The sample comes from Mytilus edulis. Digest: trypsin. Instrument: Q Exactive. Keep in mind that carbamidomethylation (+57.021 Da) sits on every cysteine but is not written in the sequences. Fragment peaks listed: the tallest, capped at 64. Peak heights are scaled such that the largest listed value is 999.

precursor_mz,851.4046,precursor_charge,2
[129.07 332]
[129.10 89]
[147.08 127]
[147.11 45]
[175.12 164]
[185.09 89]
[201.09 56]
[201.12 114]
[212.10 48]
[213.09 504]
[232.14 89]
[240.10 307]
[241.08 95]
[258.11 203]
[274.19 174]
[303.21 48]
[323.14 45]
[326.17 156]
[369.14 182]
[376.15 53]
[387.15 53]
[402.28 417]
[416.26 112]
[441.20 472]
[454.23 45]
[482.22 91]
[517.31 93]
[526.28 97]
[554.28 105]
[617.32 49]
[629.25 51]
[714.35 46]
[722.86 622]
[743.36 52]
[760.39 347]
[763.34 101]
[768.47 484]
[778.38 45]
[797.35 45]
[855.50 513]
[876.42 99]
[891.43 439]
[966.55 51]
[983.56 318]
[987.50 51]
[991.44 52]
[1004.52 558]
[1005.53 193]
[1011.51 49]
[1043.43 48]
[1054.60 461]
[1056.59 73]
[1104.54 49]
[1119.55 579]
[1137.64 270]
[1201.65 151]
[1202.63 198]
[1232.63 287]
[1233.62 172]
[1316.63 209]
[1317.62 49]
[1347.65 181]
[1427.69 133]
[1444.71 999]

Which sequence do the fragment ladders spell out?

Precursor at m/z 851.4046 and 2+, hence neutral mass 1700.795 Da.

The y-ion series, read from the C-terminus, with a start of 19.018 (water plus a proton):
y1 147.11: +128.09 = K
y2 303.21: +156.10 = R
y3 402.28: +99.07 = V
y4 517.31: +115.03 = D
y6 760.39: +243.08 = a gap that may be D + Q, or E + N (this step gives no order)
y7 891.43: +131.04 = M
y8 1004.52: +113.09 = L/I
y9 1119.55: +115.03 = D
y10 1232.63: +113.08 = L/I
y11 1347.65: +115.02 = D
y12 1444.71: +97.06 = P
From: last y ion; to: whole peptide (MH+); difference: 257.09 = a gap that may be C(+57.02) + P, or E + Q (this step gives no order)

Partial sequence: {257.09}PDLDLM{243.08}DVRK. Any L could be I.

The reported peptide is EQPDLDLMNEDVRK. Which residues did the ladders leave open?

257.09 = EQ (calculated 257.101)
243.08 = NE (calculated 243.086)
Total: 1700.804 Da calculated, 1700.795 Da from the precursor.

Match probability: 90%
Marked peaks: 129.10: y1-H2O | 147.11: y1 | 185.09: int(PD-CO) | 213.09: int(PD) | 240.10: b2-H2O | 241.08: b2-NH3 | 258.11: b2 | 303.21: y2 | 326.17: int(PDL) | 402.28: y3 | 441.20: int(PDLD) | 454.23: int(QPDL) | 517.31: y4 | 554.28: int(PDLDL) | 714.35: y12-NH3++ | 722.86: y12++ | 743.36: y6-NH3 | 760.39: y6 | 778.38: y13-NH3++ | 891.43: y7 | 1004.52: y8 | 1119.55: y9 | 1232.63: y10 | 1347.65: y11 | 1427.69: y12-NH3 | 1444.71: y12
Looks chimeric with: EAADIM(ox)AQSPAAIQLR (2+), giving 175.12: y1 | 201.09: b2 | 387.15: b4 | 416.26: y3 | 768.47: y7 | 855.50: y8 | 983.56: y9 | 1054.60: y10